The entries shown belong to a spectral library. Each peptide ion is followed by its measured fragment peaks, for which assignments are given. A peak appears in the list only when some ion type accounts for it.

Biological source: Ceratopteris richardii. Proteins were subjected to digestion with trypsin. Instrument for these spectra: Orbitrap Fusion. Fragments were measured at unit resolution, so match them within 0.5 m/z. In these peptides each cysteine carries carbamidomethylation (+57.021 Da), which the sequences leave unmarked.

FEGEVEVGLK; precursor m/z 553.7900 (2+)
249.1 201 a2
277.1 269 b2
317.2 35 y3
445.2 38 b4-H2O
463.2 98 b4
544.6 299 precursor-H2O++
545.3 301 y5
546.3 51 y5 isotope
627.4 42 y6-NH3
644.4 162 y6
756.5 26 y7-NH3
773.5 47 y7
790.3 27 b7
830.5 999 y8
831.5 423 y8 isotope
959.5 43 y9
960.5 65 b9
Certainty: 99%

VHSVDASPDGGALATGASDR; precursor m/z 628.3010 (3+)
377.3 183 y3
448.1 229 y4
505.2 573 y5
506.2 165 y5 isotope
538.4 176 b5 or b12-H2O++
547.4 493 b12++
594.7 324 y13++ or b13-H2O++
603.8 790 b13++
606.3 657 y6
609.3 102 b6
659.3 289 y7-H2O
677.3 384 y7
689.9 999 b15++
718.5 303 b16++
754.0 369 b17++
772.4 122 y8-H2O
790.3 442 y8
791.4 166 y8 isotope
797.6 161 b18++
1093.5 141 b12
Certainty: 99%

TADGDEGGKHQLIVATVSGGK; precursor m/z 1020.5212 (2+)
330.3 101 y4-H2O
839.6 207 y17-H2O++
847.0 191 b17++
877.1 999 y18++
1011.3 430 precursor-H2O++
1078.6 146 b11-H2O
1191.8 97 y12-H2O or b12-H2O
1209.7 891 y12
1304.6 388 b13-H2O
1322.8 139 b13
1421.8 375 b14
1422.7 164 b14 isotope
1492.8 142 b15
1593.8 254 b16
Certainty: 99%

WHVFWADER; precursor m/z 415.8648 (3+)
175.1 123 y1
245.6 175 y4++
304.2 509 y2
338.7 114 y5++
378.8 999 b5++
395.2 93 a3
471.8 109 b7++
490.2 430 y4
491.0 141 y4 isotope
570.3 156 b4
756.3 157 b5
Certainty: 90%